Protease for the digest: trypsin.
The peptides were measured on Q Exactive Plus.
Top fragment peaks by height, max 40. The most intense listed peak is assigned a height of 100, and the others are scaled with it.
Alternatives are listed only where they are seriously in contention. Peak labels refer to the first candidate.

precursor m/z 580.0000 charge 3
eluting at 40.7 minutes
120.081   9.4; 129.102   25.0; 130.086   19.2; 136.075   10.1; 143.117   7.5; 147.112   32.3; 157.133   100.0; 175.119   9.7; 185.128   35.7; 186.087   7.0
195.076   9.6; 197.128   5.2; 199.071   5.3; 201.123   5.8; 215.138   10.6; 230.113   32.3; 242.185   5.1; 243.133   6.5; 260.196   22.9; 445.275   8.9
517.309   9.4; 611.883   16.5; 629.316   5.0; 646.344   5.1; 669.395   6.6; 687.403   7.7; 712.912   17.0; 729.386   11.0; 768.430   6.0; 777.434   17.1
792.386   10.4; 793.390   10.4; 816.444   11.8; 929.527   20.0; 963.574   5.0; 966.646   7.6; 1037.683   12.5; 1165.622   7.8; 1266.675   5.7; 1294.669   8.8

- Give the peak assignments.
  {"129.102": "y1-H2O", "130.086": "y1-NH3", "147.112": "y1", "157.133": "a2", "185.128": "b2", "186.087": "internal-GQ", "215.138": "internal-LE-CO", "242.185": "y2-H2O", "243.133": "internal-LE", "260.196": "y2", "611.883": "y11++", "669.395": "y12++", "712.912": "y13++", "768.430": "y14-H2O++", "777.434": "y14++", "966.646": "y8", "1037.683": "y9"}

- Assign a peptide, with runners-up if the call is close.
    ALESDGQANLRPIIIK | 0.99